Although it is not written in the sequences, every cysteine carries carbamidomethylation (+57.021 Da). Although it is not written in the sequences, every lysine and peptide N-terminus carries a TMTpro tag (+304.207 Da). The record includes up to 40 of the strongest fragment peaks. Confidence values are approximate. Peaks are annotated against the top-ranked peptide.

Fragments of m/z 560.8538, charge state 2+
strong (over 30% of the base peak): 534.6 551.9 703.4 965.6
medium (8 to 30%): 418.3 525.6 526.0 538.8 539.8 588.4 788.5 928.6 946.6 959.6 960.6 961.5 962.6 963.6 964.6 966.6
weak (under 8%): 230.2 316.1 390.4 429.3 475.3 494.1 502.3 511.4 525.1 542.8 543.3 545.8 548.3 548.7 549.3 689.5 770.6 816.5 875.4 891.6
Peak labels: {"703.4": "y7", "418.3": "b1", "475.3": "b2", "588.4": "b3", "689.5": "b4", "788.5": "b5", "946.6": "b7", "316.1": "y3-NH3", "770.6": "b5-H2O", "928.6": "b7-H2O", "390.4": "a1", "551.9": "parent-H2O^2+"}
Candidate peptides:
1. IGITVSAR (0.99)
PTMs: only the fixed ones
Formula: C43[13C]7H90N12[15N]2O14
Calculated mass: 1119.6936 Da
Error: -0.5 ppm
Protein match: SIMPL domain-containing protein (KY5_1973c, A0A291Q5H4)
Residues: 35-42
Organism: Streptomyces formicae
Neutral mass: 1119.693 Da
Stretches of unproven order: S6-A7

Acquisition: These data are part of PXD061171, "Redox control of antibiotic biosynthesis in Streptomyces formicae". The sample was taken from Streptomyces formicae. Enzyme: trypsin. Mass spectrometer Orbitrap Eclipse, fragmentation CID. Fragment tolerance: 0.5 m/z.